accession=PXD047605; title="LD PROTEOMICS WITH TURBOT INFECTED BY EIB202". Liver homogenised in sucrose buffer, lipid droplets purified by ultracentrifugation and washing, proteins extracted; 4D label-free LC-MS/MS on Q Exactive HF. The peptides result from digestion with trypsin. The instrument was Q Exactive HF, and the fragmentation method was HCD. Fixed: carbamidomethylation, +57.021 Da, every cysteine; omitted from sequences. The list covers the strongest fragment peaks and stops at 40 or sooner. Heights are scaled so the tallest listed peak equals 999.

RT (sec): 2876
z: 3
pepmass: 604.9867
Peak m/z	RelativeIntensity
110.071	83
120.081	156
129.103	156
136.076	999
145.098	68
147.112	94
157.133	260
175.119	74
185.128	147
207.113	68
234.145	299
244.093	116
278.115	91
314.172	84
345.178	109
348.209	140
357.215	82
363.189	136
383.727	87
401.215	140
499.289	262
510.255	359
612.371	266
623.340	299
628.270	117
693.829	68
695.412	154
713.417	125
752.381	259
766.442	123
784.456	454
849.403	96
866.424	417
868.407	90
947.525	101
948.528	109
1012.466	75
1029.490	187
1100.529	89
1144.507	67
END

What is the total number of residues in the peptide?
The peptide is 15 residues long.

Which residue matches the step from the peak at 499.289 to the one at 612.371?
The interval measures 113.082 and matches leucine or isoleucine (L/I), residue mass 113.084.

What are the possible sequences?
{"KEQLITAYNELFESK": "high"}

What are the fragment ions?
147.112 [y1]; 234.145 [y2]; 363.189 [y3]; 510.255 [y4]; 623.340 [y5]; 752.381 [y6]; 866.424 [y7]; 1029.490 [y8]; 1100.529 [y9]; 499.289 [b4]; 612.371 [b5]; 713.417 [b6]; 357.215 [b6^2+]; 784.456 [b7]; 947.525 [b8]; 129.103 [y1-H2O]; 345.178 [y3-H2O]; 849.403 [y7-NH3]; 1012.466 [y8-NH3]; 695.412 [b6-H2O]; 348.209 [b6-H2O^2+]; 766.442 [b7-H2O]; 383.727 [b7-H2O^2+]; 244.093 [NE internal]; 278.115 [YN internal]; 120.081 [imm. F]; 136.076 [imm. Y]; 948.528 [b8 isotope]

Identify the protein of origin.
peptidylprolyl isomerase (fkbp3, A0A2U9CVB1), residues 55 to 69 (shared; other genes: 2).

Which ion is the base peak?
The m/z 136.076 peak is imm. Y, meaning the immonium ion of tyrosine.

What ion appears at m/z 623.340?
It is y5 at m/z 623.340: the last 5 residues (LFESK), charge 1+.

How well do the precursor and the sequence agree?
The calculated m/z is 604.9841, so the error is +4.3 ppm.